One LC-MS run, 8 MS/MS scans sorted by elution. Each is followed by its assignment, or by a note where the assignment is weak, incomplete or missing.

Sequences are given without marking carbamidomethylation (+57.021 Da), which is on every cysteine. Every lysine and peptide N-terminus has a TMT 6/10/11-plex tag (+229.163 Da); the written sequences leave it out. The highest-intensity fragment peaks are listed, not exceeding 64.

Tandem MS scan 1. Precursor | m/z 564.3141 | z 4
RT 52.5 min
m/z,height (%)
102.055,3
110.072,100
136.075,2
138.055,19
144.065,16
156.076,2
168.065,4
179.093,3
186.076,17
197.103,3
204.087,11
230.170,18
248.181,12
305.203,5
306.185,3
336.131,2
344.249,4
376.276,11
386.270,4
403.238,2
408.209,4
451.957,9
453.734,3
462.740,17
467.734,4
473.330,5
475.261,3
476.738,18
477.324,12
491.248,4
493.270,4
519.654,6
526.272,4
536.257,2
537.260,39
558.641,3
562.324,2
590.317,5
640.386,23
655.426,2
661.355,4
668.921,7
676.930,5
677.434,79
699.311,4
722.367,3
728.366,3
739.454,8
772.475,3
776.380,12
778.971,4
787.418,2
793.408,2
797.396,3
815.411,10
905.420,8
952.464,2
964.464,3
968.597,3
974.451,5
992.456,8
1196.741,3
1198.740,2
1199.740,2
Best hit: unidentified

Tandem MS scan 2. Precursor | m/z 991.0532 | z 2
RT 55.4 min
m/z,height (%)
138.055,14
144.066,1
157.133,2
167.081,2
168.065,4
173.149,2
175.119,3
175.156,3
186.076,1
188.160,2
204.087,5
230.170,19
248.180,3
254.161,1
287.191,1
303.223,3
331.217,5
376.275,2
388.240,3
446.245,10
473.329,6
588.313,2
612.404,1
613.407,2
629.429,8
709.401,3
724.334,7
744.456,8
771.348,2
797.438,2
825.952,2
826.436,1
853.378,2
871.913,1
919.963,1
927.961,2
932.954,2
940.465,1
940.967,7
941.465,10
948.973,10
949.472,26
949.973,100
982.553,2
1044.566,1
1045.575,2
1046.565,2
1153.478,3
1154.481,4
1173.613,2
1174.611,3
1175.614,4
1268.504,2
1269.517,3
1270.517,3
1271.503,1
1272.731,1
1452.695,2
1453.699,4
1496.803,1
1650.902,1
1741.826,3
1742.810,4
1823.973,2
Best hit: no confident match

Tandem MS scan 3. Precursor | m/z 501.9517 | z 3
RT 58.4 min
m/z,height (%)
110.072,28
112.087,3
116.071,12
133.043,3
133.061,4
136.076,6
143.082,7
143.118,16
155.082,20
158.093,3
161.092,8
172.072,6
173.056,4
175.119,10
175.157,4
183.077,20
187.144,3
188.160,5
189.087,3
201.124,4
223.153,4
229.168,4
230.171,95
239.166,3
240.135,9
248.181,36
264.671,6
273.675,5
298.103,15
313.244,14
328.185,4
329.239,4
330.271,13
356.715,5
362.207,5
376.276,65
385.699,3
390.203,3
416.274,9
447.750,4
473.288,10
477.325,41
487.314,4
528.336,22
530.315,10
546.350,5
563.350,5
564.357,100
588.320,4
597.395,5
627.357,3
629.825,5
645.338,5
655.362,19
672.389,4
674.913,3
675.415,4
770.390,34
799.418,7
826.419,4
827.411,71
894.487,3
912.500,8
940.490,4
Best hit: none found

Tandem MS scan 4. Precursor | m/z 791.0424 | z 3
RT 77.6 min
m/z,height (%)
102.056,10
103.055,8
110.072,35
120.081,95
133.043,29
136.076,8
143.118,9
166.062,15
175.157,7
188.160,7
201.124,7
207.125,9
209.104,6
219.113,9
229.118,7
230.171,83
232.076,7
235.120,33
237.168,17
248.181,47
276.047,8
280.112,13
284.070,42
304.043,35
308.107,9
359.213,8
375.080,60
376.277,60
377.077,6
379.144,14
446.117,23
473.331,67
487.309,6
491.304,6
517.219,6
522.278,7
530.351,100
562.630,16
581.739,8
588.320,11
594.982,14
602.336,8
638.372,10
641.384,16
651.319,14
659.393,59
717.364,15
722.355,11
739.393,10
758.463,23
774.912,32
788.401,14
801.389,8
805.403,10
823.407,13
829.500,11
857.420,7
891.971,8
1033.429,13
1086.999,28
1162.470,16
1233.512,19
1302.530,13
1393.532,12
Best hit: not identified

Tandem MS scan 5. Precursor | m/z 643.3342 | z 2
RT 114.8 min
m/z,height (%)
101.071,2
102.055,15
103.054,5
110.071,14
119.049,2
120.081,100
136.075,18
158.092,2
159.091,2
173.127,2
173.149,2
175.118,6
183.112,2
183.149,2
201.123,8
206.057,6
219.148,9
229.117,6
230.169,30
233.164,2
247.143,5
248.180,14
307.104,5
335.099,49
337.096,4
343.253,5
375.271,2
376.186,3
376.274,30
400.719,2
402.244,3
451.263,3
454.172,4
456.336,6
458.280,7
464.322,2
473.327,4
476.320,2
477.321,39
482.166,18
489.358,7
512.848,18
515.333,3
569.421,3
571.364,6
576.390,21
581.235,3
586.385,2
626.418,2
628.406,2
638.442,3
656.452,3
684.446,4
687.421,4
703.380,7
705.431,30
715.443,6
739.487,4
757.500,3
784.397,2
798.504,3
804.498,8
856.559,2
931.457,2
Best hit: unassigned

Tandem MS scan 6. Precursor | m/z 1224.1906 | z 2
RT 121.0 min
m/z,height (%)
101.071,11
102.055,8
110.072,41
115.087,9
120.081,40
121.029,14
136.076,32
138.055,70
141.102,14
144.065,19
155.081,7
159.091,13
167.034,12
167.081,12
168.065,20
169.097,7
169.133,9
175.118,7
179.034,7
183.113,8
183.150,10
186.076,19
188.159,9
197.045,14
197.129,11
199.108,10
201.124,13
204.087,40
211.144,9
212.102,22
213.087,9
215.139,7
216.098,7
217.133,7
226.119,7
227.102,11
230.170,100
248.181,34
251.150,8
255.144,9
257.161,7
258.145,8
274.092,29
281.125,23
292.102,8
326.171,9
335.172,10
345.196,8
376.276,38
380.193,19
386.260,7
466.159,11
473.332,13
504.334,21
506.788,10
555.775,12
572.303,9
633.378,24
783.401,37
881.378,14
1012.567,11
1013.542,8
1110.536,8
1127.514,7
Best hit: no peptide assigned

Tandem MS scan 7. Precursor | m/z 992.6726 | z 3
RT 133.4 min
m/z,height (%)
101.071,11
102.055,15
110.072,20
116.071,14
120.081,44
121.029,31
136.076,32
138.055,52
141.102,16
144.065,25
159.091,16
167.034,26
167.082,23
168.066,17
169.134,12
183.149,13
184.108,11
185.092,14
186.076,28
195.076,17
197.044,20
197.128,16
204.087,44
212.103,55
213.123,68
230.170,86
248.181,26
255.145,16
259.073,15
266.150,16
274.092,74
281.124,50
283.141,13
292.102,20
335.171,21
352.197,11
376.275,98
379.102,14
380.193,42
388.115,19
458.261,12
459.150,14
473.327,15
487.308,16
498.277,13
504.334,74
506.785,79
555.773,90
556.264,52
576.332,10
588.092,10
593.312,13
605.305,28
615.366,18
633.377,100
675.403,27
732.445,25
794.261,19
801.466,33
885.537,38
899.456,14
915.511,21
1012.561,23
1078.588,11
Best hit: no peptide assigned

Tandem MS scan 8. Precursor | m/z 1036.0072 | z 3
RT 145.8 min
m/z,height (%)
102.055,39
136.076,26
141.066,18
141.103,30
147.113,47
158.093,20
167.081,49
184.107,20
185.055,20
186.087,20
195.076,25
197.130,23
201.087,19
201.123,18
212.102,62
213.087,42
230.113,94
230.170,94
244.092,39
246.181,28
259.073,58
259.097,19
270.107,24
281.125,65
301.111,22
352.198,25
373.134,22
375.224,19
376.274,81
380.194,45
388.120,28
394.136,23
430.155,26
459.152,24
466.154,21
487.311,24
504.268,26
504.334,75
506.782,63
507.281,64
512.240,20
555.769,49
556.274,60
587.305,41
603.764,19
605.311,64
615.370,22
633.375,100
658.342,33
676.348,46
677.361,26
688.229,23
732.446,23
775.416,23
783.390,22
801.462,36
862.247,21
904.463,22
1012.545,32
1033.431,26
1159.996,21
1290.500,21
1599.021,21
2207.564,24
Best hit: unknown

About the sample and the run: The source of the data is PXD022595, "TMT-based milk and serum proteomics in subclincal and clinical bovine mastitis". Sample: Bos taurus. Sample conditions: material: serum. Proteins were proteolysed with trypsin. Measured on Q Exactive.